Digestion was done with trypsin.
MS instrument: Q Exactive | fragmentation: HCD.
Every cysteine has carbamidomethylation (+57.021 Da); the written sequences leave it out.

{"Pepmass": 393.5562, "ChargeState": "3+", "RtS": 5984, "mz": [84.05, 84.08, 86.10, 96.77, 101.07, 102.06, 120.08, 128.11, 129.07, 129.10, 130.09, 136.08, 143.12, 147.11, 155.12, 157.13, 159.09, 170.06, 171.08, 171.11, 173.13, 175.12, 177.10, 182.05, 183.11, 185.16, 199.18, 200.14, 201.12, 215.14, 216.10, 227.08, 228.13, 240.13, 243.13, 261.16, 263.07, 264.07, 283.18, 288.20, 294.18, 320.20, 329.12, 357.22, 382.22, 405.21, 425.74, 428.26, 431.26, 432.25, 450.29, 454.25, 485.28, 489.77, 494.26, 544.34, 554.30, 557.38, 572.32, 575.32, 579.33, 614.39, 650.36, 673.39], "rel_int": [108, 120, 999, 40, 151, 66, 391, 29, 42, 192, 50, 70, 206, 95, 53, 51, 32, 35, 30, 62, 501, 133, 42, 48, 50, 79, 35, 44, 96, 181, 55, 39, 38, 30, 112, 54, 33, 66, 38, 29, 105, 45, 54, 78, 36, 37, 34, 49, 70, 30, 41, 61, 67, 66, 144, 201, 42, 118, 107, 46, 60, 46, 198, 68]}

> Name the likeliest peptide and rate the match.
TVAGSIAEFKR (99%)

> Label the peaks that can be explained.
Imm-E-18 (84.05) | Imm-K-17 (84.08) | Imm-L/I (86.10) | int AG-28 (101.07) | Imm-E (102.06) | Imm-F (120.08) | int AG (129.07) | int VA-28 (143.12) | int VA (171.11) | a2 (173.13) | y1 (175.12) | b2-18 (183.11) | b2 (201.12) | int AGS (216.10) | int VAG (228.13) | y6^2 (382.22) | int EFK (405.21) | y7^2 (425.74) | y3 (450.29) | y8^2 (454.25) | y9^2 (489.77) | b10-17^2 (494.26) | y4 (579.33) | y5 (650.36)